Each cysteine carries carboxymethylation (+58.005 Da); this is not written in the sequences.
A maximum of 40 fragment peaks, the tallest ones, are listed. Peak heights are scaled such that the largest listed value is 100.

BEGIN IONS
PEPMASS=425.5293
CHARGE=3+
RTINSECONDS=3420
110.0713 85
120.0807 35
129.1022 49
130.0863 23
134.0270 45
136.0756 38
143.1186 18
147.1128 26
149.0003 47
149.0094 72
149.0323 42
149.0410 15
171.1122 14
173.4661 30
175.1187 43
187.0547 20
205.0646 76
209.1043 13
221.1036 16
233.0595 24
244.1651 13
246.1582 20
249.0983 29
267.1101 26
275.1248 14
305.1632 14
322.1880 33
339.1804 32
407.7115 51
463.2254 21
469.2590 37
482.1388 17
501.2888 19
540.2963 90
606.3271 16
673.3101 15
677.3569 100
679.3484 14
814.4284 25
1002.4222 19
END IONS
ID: CAVEHHAFFR (99%)
Modified residues: only the fixed ones | Precursor mass error: -0.1 ppm | Share of listed intensity explained: 60% | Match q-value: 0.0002 | Precursor neutral mass: 1273.566 Da | Order not fixed by the main ion series: C1-A2, V3-E4
Explained peaks: y1 = 175.1187; y2 = 322.1880; y3 = 469.2590; y4 = 540.2963; y5 = 677.3569; y5(2+) = 339.1804; y6(2+) = 407.7115; b2 = 233.0595; y2-NH3 = 305.1632; y7-H2O(2+) = 463.2254; a1 = 134.0270; a2 = 205.0646; internal-AV-CO = 143.1186; internal-AV = 171.1122; internal-HA = 209.1043; internal-EH-H2O = 249.0983; internal-EH = 267.1101; internal-HH = 275.1248; imm H = 110.0713; imm F = 120.0807

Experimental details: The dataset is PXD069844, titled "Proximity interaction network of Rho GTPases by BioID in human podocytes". Sample source (organism): Homo sapiens. Recorded for this sample: material: immortalized podocytes, streptavidin pulldown; treatment: BioID bait Rac1; genotype: nucleotide-free mutant. Digestion of the proteins employed trypsin. Measured on Orbitrap Fusion.